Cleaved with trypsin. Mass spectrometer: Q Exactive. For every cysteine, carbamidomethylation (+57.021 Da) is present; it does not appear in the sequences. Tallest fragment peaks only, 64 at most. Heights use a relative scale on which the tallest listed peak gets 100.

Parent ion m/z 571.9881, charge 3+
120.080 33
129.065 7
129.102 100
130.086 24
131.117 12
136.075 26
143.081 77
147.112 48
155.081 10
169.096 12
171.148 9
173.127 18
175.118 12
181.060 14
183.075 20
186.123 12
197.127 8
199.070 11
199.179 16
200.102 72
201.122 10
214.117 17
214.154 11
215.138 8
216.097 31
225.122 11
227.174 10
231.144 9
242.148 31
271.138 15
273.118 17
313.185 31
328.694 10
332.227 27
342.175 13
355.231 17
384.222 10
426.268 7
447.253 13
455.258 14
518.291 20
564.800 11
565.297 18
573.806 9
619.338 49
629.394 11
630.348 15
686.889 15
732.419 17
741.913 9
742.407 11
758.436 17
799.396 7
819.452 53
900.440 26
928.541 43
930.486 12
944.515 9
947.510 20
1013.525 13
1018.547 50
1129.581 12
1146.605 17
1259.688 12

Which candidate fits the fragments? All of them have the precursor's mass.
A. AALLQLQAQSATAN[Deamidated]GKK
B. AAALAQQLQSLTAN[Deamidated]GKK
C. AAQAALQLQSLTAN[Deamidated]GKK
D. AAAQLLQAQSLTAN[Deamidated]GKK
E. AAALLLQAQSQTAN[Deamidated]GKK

It's D: AAAQLLQAQSLTAN[Deamidated]GKK.

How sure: 99%
Peak assignments:
| m/z | ion |
|---|---|
| 129.10 | y1-H2O |
| 143.08 | b2 |
| 200.10 | internal-AQ |
| 819.45 | y8 |
| 1018.55 | y10 |
| 619.34 | y6 |
| 147.11 | y1 |
| 216.10 | internal-QS |
| 313.19 | internal-AQL |
| 242.15 | internal-QL |
| 332.23 | y3 |
| 130.09 | y1-NH3 |
| 947.51 | y9 |
| 518.29 | y5 |
| 565.30 | y11-NH3^2 |
| 173.13 | internal-SL-CO |
| 1146.61 | y11 |
| 355.23 | internal-QLL |
| 214.12 | b3 |
| 732.42 | y7 |
| 199.18 | internal-LL-CO |
| 686.89 | y13^2 |
| 630.35 | y12^2 |
| 271.14 | internal-AAQ |
| 455.26 | b5 |
| 342.18 | b4 |
| 447.25 | y4 |
| 1129.58 | y11-NH3 |
| 930.49 | y9-NH3 |
| 186.12 | a3 |
| 1259.69 | y12 |
| 564.80 | y11-H2O^2 |
| 214.15 | internal-QL-CO |
| 742.41 | y14-NH3^2 |
| 201.12 | internal-SL |
| 227.17 | internal-LL |
| 384.22 | internal-AAQL |
| 741.91 | y14-H2O^2 |
| 573.81 | y11^2 |
| 215.14 | internal-LT |
| 197.13 | internal-LT-H2O |
| 426.27 | internal-AQLL |